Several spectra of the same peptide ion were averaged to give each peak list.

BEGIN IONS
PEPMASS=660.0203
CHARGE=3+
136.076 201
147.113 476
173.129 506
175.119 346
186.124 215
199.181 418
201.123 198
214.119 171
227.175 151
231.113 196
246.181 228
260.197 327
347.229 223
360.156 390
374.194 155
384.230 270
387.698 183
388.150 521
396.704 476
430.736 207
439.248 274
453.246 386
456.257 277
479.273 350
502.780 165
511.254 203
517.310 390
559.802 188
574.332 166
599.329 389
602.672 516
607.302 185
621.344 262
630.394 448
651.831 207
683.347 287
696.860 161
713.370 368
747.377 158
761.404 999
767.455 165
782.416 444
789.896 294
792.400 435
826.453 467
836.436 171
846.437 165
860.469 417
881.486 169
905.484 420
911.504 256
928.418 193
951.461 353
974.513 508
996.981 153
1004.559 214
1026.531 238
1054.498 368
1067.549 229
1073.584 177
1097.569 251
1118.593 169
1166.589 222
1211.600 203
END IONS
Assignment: GN(+0.98)ARPSVVVADSGHLTQLR
Assignment confidence: 99%
Other possibilities: none in contention
Cleavages seen: 10 of 18
Protein match: Lipopolysaccharide export system permease protein LptF (lptF, P0AF98)
Assignments: 175.119 y1, 517.310 y4, 630.394 y5, 767.455 y6, 384.230 y6++, 911.504 y8, 456.257 y8++, 1026.531 y9, 1097.569 y10, 602.672 y17+++, 683.347 b7, 782.416 b8, 881.486 b9, 1067.549 b11, 1211.600 b13

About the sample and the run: Sample species: Escherichia coli. Fragmentation | HCD.